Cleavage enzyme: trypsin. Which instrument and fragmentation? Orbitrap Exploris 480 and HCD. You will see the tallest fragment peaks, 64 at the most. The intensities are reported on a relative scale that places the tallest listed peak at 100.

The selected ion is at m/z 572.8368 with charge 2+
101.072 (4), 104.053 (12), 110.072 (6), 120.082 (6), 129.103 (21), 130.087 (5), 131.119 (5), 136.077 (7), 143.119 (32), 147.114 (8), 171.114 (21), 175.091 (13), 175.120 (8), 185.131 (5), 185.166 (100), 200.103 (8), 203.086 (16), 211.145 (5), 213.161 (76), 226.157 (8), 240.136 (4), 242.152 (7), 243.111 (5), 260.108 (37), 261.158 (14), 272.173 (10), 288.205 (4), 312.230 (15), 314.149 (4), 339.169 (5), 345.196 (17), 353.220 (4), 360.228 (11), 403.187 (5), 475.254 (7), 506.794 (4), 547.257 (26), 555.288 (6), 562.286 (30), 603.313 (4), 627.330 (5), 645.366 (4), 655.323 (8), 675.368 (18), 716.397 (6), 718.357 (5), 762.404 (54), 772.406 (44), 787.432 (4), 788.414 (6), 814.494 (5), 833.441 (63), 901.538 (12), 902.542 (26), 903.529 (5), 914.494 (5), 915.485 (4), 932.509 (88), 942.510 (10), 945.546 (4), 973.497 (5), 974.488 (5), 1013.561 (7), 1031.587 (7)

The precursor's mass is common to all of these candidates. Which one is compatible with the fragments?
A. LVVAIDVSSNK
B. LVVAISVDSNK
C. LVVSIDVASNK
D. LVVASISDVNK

LVVASISDVNK, option D. Matching b and y ions: 8 for A, 9 for B, 7 for C and 12 for D.

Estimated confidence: 99%
What each peak is:
129.103	y1-H2O
130.087	y1-NH3
143.119	VA-CO internal
147.114	y1
171.114	VA internal
185.166	a2
213.161	b2
261.158	y2
312.230	b3
360.228	y3
403.187	SISD internal
475.254	y4
562.286	y5
675.368	y6
762.404	y7
833.441	y8
914.494	y9-H2O
915.485	y9-NH3
932.509	y9
1013.561	y10-H2O
1031.587	y10